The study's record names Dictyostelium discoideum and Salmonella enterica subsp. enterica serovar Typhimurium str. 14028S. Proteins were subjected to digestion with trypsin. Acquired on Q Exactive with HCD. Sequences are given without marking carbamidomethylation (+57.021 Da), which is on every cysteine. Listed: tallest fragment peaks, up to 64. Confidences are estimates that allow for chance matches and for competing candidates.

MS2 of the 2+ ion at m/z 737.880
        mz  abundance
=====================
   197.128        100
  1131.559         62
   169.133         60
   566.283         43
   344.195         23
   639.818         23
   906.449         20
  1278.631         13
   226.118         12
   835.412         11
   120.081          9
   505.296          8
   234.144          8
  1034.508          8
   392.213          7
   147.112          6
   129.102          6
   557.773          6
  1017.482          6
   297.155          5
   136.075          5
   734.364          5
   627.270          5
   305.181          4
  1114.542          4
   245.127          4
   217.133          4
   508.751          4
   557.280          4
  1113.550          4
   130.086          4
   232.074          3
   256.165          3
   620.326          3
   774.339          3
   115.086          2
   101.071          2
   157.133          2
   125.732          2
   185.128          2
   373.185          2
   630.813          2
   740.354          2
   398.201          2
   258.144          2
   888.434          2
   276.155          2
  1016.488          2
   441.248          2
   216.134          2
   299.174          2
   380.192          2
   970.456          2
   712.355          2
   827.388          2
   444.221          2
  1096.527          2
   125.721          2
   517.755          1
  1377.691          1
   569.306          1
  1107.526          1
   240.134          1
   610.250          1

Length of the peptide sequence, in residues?
Peptide length = 14 residues.

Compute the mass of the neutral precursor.
It is 1473.745 Da, since (m/z − 1.00728) × 2 gives that value.

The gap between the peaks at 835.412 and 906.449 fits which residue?
A gap of 71.037 fits alanine (A), residue mass 71.037.

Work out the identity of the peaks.
101.07,Q immonium
120.08,F immonium
129.10,y1-H2O+
130.09,y1-NH3+
147.11,y1+
169.13,a2+
197.13,b2+
216.13,y2-H2O+
217.13,int FP-CO
226.12,int PQ
234.14,y2+
245.13,int FP
297.16,int PQA
305.18,y3+
344.20,b3+
373.19,int FPQ
392.21,y4+
398.20,int PQAT
441.25,b4+
444.22,int FPQA
505.30,y5+
508.75,y10-H2O++
517.76,y10++
557.28,y11-H2O++
557.77,y11-NH3++
566.28,y11++
569.31,b5+
620.33,y6+
627.27,int PQATND
630.81,y12-H2O++
639.82,y12++
734.36,y7+
835.41,y8+
888.43,y9-H2O+
906.45,y9+
970.46,b9+
1016.49,y10-H2O+
1017.48,y10-NH3+
1034.51,y10+
1113.55,y11-H2O+
1114.54,y11-NH3+
1131.56,y11+
1278.63,y12+
1377.69,y13+

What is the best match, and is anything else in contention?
{"PVFPQATNDLSASK": "very strong"}

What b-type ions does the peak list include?
b2, b3, b4, b5 and b9.

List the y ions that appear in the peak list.
y1, y2, y3, y4, y5, y6, y7, y8, y9, y10, y11, y12 and y13.

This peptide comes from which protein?
Glutamate dehydrogenase 2 (glud2, Q54VI3, Dictyostelium discoideum), residues 211 to 224.

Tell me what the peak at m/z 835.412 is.
Peak m/z 835.412 -> y8+: the last 8 residues (TNDLSASK), charge 1+.